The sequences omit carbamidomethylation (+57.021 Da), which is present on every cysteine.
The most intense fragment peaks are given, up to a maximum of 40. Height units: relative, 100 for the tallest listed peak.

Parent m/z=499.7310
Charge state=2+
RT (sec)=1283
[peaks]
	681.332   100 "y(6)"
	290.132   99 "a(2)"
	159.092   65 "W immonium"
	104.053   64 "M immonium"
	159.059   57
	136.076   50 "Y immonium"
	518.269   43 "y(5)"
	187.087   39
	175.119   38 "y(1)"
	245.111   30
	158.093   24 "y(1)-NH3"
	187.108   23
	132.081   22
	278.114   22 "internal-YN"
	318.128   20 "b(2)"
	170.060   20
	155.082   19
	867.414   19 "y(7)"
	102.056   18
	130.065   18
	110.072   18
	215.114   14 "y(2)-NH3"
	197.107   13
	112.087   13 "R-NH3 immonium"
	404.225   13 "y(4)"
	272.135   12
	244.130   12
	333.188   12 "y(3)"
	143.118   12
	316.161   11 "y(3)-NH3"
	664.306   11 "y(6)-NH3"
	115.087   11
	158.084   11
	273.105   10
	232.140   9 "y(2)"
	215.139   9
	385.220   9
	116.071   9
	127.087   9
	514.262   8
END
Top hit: MWYNATGR
Posterior probability: 99%
Lower-ranked matches: n/a
Modifications: none | Elemental formula: C44H63N13O12S | Precursor error: +3.5 ppm | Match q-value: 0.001 | Precursor neutral mass: 997.447 Da | Order taken from the database: none

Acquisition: The proteins were cleaved with trypsin. Acquisition was done on Q Exactive.